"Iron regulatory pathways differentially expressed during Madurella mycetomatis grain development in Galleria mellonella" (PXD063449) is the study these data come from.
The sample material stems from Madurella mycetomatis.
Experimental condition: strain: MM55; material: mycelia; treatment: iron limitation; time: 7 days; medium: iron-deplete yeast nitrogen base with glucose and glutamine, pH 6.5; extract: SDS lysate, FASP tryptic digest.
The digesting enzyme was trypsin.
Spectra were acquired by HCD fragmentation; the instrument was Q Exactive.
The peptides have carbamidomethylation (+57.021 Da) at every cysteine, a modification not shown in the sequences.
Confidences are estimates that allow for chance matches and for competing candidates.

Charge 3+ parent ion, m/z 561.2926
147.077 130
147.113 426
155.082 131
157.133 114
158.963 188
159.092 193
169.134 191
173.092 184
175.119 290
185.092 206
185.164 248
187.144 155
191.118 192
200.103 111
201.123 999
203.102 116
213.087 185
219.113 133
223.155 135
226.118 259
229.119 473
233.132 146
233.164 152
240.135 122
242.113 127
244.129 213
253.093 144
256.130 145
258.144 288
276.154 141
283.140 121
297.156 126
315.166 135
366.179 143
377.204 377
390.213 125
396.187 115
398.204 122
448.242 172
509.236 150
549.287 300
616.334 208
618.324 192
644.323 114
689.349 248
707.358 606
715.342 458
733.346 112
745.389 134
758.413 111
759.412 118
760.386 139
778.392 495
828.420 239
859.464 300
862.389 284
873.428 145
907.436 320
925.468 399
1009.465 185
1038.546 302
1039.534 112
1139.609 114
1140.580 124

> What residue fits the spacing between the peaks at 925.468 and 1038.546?
Observed 113.078, residue mass 113.084, matched to leucine or isoleucine (L/I).

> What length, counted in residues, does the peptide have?
Residue count: 16.

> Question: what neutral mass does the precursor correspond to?
Taking the proton mass 1.00728 off the m/z and then multiplying by 3 gives 1680.856 Da.

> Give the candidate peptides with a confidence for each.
{"VEADKTLFAGTTATEK": 0.99}

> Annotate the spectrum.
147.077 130 ?
147.113 426 y1+
155.082 131 internal TA-H2O
157.133 114 ?
158.963 188 ?
159.092 193 ?
169.134 191 ?
173.092 184 internal TA
175.119 290 ?
185.092 206 internal TT-H2O
185.164 248 ?
187.144 155 ?
191.118 192 internal FA-CO
200.103 111 ?
201.123 999 a2+
203.102 116 internal TT
213.087 185 ?
219.113 133 internal FA
223.155 135 ?
226.118 259 ?
229.119 473 b2+
233.132 146 ?
233.164 152 ?
240.135 122 ?
242.113 127 ?
244.129 213 internal DK
253.093 144 ?
256.130 145 ?
258.144 288 y2-H2O+
276.154 141 y2+
283.140 121 ?
297.156 126 ?
315.166 135 internal ADK
366.179 143 ?
377.204 377 y3+
390.213 125 ?
396.187 115 ?
398.204 122 ?
448.242 172 y4+
509.236 150 ?
549.287 300 y5+
616.334 208 a6+
618.324 192 ?
644.323 114 b6+
689.349 248 y7-H2O+
707.358 606 y7+
715.342 458 ?
733.346 112 ?
745.389 134 ?
758.413 111 ?
759.412 118 ?
760.386 139 y8-H2O+
778.392 495 y8+
828.420 239 ?
859.464 300 ?
862.389 284 ?
873.428 145 ?
907.436 320 y9-H2O+
925.468 399 y9+
1009.465 185 ?
1038.546 302 y10+
1039.534 112 ?
1139.609 114 y11+
1140.580 124 ?

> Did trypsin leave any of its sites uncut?
1 (after K5).

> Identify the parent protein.
Maintenance of telomere capping protein 1 (MMYC01_205457, A0A175VZN9), residues 358 to 373.

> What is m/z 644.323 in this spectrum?
m/z 644.323 corresponds to b6+, i.e. the first 6 residues (VEADKT), charge 1+.

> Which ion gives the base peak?
m/z 201.123 represents a2+, namely the first 2 residues (VE), charge 1+, minus CO.